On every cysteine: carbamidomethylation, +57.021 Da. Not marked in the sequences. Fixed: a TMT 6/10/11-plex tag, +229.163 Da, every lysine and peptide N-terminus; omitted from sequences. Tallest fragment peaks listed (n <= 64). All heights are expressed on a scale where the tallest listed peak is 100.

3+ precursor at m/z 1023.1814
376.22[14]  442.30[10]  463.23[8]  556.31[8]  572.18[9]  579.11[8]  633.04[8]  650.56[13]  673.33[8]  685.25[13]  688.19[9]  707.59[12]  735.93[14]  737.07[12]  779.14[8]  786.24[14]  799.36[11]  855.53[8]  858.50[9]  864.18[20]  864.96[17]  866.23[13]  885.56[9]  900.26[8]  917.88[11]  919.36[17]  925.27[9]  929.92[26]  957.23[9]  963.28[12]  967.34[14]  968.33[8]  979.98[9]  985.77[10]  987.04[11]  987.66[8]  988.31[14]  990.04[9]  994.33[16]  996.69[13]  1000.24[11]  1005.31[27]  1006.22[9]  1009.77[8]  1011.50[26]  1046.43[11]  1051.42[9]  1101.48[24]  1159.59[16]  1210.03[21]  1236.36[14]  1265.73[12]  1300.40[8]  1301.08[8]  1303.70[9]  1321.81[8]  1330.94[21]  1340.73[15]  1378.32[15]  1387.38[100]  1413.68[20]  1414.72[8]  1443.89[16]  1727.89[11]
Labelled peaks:
m/z 650.56: y5
m/z 866.23: y7 +DT
m/z 967.34: y8 +T
m/z 1340.73: y11 +MEL
m/z 442.30: b2 +VI
m/z 556.31: b3 +N
m/z 885.56: b6 +VDD
m/z 1300.40: b10
m/z 1413.68: b11 +L
m/z 1727.89: b15
m/z 929.92: b16^2+ +M
m/z 1051.42: b18^2+ +EL
m/z 1101.48: b19^2+ +T
m/z 1330.94: b23^2+
m/z 1387.38: b24^2+ +I
m/z 1443.89: b25^2+ +L
m/z 855.53: b15-H2O^2+
m/z 985.77: b17-H2O^2+
m/z 1321.81: b23-H2O^2+
m/z 1378.32: b24-H2O^2+
m/z 968.33: y8 iso1
m/z 1414.72: b11 iso1
Putative IDs:
* VINVDDDGNELGSGIMELTDTELILY (90%)
Chemical formula: C130[13C]4H216N29[15N]O49S; Calculated monoisotopic mass: 3066.5158 Da; Precursor mass error: +2.2 ppm; Explained intensity: 42%; Bonds covered: 13 of 25; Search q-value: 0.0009; Protein: Fibroblast growth factor receptor substrate 2 (FRS2, Q8WU20); Position in protein: 23-48; Taxon: Homo sapiens; Neutral mass: 3066.522 Da; Termini: one end was not made by the enzyme; Order taken from the database: V1-I2, V4-D6, D7-E10, G12-I15, E17-L18, D20-T21, E22-L23

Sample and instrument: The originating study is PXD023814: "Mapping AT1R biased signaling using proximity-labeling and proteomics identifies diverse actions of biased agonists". The biological material was derived from Homo sapiens. Sample details: material: cells (streptavidin-enriched proximity-labeled proteins); genotype: doxycycline-inducible AT1R-APEX overexpression; extract: biotin-streptavidin enrichment; method: TMT multiplexed labeling, Orbitrap. Protein cleavage by trypsin. Fragmentation method: CID. The fragment scans are low resolution (about ±0.5 m/z).